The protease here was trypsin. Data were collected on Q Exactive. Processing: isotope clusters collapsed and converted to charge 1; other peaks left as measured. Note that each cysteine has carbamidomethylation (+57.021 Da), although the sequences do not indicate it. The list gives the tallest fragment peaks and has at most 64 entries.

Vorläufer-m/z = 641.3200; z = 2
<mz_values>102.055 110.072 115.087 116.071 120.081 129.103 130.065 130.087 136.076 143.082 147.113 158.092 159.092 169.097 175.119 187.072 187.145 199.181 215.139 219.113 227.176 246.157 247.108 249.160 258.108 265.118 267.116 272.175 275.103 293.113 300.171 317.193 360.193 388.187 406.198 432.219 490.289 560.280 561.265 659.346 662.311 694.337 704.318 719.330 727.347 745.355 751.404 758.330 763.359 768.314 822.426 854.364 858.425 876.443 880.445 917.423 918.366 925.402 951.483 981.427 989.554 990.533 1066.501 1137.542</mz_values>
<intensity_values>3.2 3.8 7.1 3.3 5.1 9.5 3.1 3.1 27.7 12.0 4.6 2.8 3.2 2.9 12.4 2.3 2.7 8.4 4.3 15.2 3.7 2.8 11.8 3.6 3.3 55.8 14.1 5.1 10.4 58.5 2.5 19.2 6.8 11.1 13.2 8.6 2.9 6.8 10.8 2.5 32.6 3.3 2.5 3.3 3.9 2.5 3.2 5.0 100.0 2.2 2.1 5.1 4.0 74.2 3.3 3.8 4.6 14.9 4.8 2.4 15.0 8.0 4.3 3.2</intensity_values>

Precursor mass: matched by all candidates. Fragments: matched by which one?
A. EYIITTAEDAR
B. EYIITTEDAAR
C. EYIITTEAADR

The answer is B. Looking at matched b and y ions, we get 8 for A, 10 for B and 8 for C.

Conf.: high
Fragment ions:
102.055	a1
115.087	internal-AA-CO
136.076	imm. Y
143.082	internal-AA
158.092	y1-NH3
175.119	y1
187.072	internal-DA
187.145	internal-IT-CO
199.181	internal-II-CO
215.139	internal-IT
227.176	internal-II
246.157	y2
258.108	internal-DAA
265.118	a2
275.103	b2-H2O
293.113	b2
300.171	y3-NH3
317.193	y3
388.187	b3-H2O
406.198	b3
432.219	y4
561.265	y5
662.311	y6
745.355	y7-H2O
763.359	y7
858.425	y8-H2O
876.443	y8